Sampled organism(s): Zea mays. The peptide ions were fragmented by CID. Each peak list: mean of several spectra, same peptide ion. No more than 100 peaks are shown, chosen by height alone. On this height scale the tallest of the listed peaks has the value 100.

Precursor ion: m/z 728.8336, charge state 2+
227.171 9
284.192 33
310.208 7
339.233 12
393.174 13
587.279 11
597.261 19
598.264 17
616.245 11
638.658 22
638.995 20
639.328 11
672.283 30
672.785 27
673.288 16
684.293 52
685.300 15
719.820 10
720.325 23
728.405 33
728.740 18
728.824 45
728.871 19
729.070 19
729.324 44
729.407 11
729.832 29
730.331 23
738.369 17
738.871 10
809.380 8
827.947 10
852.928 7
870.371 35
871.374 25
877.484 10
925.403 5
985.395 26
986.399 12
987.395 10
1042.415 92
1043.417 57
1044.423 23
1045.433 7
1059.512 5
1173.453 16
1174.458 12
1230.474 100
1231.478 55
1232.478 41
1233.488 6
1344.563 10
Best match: LLGMGDWSGFMDK 99%
PTMs: none
Chemical formula: C65H97N15O19S2
Calculated mass: 1455.6527 Da
Intensity explained: 74%
Assignments:
  227.171 b2
  284.192 b3
  393.174 y3
  587.279 b6
  597.261 y5
  672.283 y12^2
  672.785 y12^2+i
  673.288 y12^2+2i
  684.293 y6
  685.300 y6+i
  719.820 parent-H2O^2
  728.824 parent^2
  729.324 parent^2+i
  729.832 parent^2+2i
  730.331 parent^2+3i
  870.371 y7
  871.374 y7+i
  985.395 y8
  986.399 y8+i
  987.395 y8+2i
  1042.415 y9
  1043.417 y9+i
  1044.423 y9+2i
  1045.433 y9+3i
  1173.453 y10
  1174.458 y10+i
  1230.474 y11
  1231.478 y11+i
  1232.478 y11+2i
  1233.488 y11+3i